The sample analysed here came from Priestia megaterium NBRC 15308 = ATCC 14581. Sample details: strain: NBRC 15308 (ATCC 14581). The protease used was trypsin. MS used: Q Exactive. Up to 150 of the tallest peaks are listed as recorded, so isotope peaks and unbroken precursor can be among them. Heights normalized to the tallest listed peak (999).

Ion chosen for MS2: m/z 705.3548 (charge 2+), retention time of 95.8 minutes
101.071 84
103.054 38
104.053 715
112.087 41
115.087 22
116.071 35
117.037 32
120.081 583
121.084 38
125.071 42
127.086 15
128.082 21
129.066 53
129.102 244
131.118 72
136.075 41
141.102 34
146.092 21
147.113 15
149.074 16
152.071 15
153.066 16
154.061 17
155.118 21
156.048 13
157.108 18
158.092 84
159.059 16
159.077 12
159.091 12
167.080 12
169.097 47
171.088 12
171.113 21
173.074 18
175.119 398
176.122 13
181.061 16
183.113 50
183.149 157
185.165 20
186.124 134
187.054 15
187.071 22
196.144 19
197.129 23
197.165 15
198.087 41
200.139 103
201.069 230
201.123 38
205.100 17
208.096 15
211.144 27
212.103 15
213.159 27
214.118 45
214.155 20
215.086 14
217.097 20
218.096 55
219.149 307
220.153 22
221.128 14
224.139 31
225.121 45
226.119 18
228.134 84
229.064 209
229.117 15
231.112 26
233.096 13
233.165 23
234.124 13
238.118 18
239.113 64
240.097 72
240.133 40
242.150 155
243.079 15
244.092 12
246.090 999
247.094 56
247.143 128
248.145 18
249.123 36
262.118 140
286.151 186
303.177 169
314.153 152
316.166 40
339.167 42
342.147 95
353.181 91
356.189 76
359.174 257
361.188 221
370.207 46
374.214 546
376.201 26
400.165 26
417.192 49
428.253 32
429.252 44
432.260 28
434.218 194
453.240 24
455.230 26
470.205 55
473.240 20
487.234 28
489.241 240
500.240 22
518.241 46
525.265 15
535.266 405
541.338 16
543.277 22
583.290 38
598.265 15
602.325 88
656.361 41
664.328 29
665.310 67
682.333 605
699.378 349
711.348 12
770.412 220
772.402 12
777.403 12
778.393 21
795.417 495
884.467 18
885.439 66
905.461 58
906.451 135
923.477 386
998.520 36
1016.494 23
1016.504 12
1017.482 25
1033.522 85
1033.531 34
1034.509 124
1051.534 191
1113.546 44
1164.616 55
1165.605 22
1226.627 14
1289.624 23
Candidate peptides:
- MNLQQLFTMQR (99%)
Molecular formula: C60H100N18O17S2 | Calculated mass: 1408.6955 Da | Mass error: -0.3 ppm | Bonds covered: 9 of 10 | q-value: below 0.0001 | Protein: dUTPase family protein (BG04_1738, A0A0B6AWN5) | Residues: 1-11 | Organism: Priestia megaterium
Fragment matches: y(1) (175.119) | y(2) (303.177) | y(3) (434.218) | y(4) (535.266) | y(5) (682.333) | y(6) (795.417) | y(7) (923.477) | y(8) (1051.534) | y(9) (1164.616) | b(2) (246.090) | b(3) (359.174) | b(4) (487.234) | y(1)-H2O (157.108) | y(1)-NH3 (158.092) | y(2)-NH3 (286.151) | y(3)-NH3 (417.192) | y(4)-NH3 (518.241) | y(5)-H2O (664.328) | y(5)-NH3 (665.310) | y(6)-H2O (777.403) | y(6)-NH3 (778.393) | y(7)-H2O (905.461) | y(7)-NH3 (906.451) | y(7)-H2O²⁺ (453.240) | y(8)-H2O (1033.522) | y(8)-NH3 (1034.509) | b(2)-NH3 (229.064) | b(3)-NH3 (342.147) | b(4)-NH3 (470.205) | b(5)-NH3 (598.265) | b(6)-NH3 (711.348) | a(2) (218.096) | int(NL-CO) (200.139) | int(TM-CO) (205.100) | int(LQ-CO) (214.155) | int(TM-H2O) (215.086) | int(FT-CO) (221.128) | int(NL) (228.134) | int(FT-H2O) (231.112) | int(TM) (233.096) | int(LQ) (242.150) | int(FT) (249.123) | int(NLQ) (356.189) | int(LQQ) (370.207) | Imm-Q (101.071) | Imm-M (104.053) | Imm-R-NH3 (112.087) | Imm-F (120.081) | Imm-F 13C (121.084) | y(1) 13C (176.122) | b(2) 13C (247.094)
Probable second peptide in the scan: VFNVLGEKIDLDAPIDAGAR/3 at m/z 705.05, with b(2) (247.143) | b(3) (361.188) | y(4) (374.214) | y(5) (489.241) | y(6) (602.325) | y(7) (699.378) | y(8) (770.412) | y(9) (885.439) | y(10) (998.520) | y(11) (1113.546)